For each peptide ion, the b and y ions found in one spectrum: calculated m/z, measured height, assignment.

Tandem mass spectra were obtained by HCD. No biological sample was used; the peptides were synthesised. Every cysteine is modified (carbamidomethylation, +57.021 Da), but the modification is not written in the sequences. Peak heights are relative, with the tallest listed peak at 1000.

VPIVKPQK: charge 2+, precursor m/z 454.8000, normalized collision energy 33
147.113 <110> (y1)
197.128 <100> (b2)
275.171 <30> (y2)
310.213 <100> (b3)
356.739 <40> (y6(2+))
372.224 <550> (y3)
405.266 <1000> (y7(2+))
500.319 <150> (y4)
599.388 <470> (y5)
712.472 <300> (y6)
809.524 <120> (y7)

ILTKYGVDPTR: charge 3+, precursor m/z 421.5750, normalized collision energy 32
175.119 <100> (y1)
187.113 <40> (y3(2+))
227.175 <60> (b2)
276.167 <30> (y2)
373.219 <1000> (y3)
468.251 <150> (y8(2+))
488.246 <100> (y4)
518.775 <70> (y9(2+))
575.317 <40> (y10(2+))
587.315 <40> (y5)
644.336 <390> (y6)
807.400 <690> (y7)
935.495 <60> (y8)

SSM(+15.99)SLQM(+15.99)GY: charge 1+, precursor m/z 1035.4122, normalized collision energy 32
175.071 <66> (b2)
182.081 <148> (y1)
239.103 <853> (y2)
322.107 <672> (b3)
386.138 <1000> (y3)
409.139 <951> (b4)
514.197 <623> (y4)
522.223 <459> (b5)
627.281 <131> (y5)
650.281 <312> (b6)
714.313 <66> (y6)
797.317 <164> (b7)